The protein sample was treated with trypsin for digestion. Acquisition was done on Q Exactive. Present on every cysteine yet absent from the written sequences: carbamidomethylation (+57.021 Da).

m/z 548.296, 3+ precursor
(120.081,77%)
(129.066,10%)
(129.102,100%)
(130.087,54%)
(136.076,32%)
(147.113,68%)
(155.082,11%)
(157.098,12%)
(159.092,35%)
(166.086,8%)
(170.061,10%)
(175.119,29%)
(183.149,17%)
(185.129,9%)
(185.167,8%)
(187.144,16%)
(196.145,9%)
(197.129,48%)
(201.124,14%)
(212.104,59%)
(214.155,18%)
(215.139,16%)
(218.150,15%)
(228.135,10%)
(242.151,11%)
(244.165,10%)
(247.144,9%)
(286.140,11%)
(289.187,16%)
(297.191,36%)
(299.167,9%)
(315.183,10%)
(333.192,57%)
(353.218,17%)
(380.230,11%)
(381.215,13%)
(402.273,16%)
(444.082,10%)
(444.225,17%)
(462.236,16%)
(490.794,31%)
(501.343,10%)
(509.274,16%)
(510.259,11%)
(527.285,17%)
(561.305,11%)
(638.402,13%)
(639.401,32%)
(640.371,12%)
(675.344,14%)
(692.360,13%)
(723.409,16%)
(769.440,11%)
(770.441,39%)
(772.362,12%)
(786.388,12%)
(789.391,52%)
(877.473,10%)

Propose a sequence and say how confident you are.
QIGVELTLNNVEWK
How sure: 99%

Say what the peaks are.
147.113: y(1), 333.192: y(2), 462.236: y(3), 561.305: y(4), 675.344: y(5), 789.391: y(6), 242.151: b(2), 299.167: b(3), 527.285: b(5), 640.371: b(6), 129.102: y(1)-H2O, 130.087: y(1)-NH3, 315.183: y(2)-H2O, 444.225: y(3)-H2O, 772.362: y(6)-NH3, 692.360: y(12)-H2O²⁺, 380.230: b(4)-H2O, 381.215: b(4)-NH3, 509.274: b(5)-H2O, 510.259: b(5)-NH3, 723.409: b(7)-H2O, 214.155: a(2), 286.140: internal GVE, 159.092: immonium W

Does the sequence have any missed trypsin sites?
No missed cleavages.